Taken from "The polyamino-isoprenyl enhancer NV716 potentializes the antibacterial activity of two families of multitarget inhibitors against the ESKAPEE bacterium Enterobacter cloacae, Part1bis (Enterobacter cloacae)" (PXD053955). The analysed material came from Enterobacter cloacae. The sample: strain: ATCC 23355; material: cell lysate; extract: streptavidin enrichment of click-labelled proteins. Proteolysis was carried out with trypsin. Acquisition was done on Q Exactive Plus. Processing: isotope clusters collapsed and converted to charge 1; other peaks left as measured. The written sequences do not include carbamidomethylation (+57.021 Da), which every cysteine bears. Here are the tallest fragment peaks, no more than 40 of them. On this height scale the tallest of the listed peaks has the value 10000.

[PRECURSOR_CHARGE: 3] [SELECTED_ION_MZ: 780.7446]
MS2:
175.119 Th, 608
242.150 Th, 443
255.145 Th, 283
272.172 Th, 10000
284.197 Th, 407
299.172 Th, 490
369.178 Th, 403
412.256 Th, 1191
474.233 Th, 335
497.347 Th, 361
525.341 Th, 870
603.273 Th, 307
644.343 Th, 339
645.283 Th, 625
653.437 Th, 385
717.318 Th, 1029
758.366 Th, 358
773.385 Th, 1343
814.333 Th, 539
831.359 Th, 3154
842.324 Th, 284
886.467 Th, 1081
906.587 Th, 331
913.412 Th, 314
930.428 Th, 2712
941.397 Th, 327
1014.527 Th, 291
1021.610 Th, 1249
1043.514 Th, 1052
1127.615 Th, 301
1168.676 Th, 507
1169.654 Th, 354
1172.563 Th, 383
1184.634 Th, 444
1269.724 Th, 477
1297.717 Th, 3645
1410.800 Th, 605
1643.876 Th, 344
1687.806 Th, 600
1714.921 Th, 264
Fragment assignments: y1 (175.119) | y2 (272.172) | y4 (474.233) | y5 (603.273) | y6 (717.318) | y7 (831.359) | y8 (930.428) | y9 (1043.514) | y10 (1172.563) | y15 (1687.806) | b3 (284.197) | b4 (412.256) | b5 (525.341) | b6 (653.437) | b9 (906.587) | b10 (1021.610) | b11 (1168.676) | b12 (1297.717) | b13 (1410.800) | y2-17 (255.145) | y7-17 (814.333) | y8-17 (913.412) | y13-18^2+ (758.366) | a5 (497.347) | a12 (1269.724) | internal-LQ (242.150) | internal-GLQ (299.172) | internal-PGVD (369.178)
Leading candidate: LGLQIKPGVDFEIVNNESDPR
Reliability: 99%
PTMs: none
Chemical formula: C103H166N28O34
Bond coverage: 15 of 20
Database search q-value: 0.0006
Measured neutral mass: 2339.212 Da